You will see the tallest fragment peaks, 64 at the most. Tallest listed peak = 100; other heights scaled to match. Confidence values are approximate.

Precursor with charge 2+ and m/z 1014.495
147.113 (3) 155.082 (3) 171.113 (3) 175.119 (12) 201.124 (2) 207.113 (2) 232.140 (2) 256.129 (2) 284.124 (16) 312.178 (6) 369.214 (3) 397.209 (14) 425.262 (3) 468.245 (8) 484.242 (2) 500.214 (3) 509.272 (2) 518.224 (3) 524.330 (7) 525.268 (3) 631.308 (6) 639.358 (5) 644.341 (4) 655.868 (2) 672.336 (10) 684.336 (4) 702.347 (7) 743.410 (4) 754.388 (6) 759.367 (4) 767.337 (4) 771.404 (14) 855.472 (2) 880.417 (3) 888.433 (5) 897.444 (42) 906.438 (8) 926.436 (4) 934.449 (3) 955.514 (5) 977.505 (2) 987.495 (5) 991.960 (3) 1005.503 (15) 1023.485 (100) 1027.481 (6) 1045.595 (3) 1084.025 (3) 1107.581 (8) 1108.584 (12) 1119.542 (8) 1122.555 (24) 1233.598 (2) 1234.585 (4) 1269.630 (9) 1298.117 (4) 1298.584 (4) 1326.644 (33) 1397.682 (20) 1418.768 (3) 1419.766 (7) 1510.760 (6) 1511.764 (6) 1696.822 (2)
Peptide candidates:
  FSPGELAGFVPGDDDVIHR: 99%
Mods: none | Elemental formula: C91H134N24O29 | Theoretical neutral mass: 2026.9749 Da | Backbone bonds with an ion: 15 of 18 | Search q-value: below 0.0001 | Observed mass: 2026.975 Da | Order not fixed by the main ion series: F1-S2, G4-E5, G12-D13
Fragment matches: 175.12 is y1 | 312.18 is y2 | 425.26 is y3 | 524.33 is y4 | 639.36 is y5 | 754.39 is y6 | 926.44 is y8 | 1023.49 is y9 | 1122.56 is y10 | 1269.63 is y11 | 1326.64 is y12 | 1397.68 is y13 | 1510.76 is y14 | 1696.82 is y16 | 897.44 is y17++ | 518.22 is b5 | 631.31 is b6 | 702.35 is b7 | 759.37 is b8 | 906.44 is b9 | 1005.50 is b10 | 500.21 is b5-H2O | 684.34 is b7-H2O | 888.43 is b9-H2O | 987.50 is b10-H2O | 207.11 is a2 | 977.51 is a10 | 155.08 is int(PG) | 284.12 is int(PGE) | 397.21 is int(PGEL) | 468.25 is int(PGELA) | 525.27 is int(PGELAG) | 1511.76 is y14 isotope

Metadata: The sample derives from Drosophila melanogaster. Conditions of this sample: strain: S2R+; material: cells; genotype: control knockdown (lacZ dsRNA). Digestion enzyme: trypsin. Spectra were recorded on Q Exactive Plus using HCD fragmentation.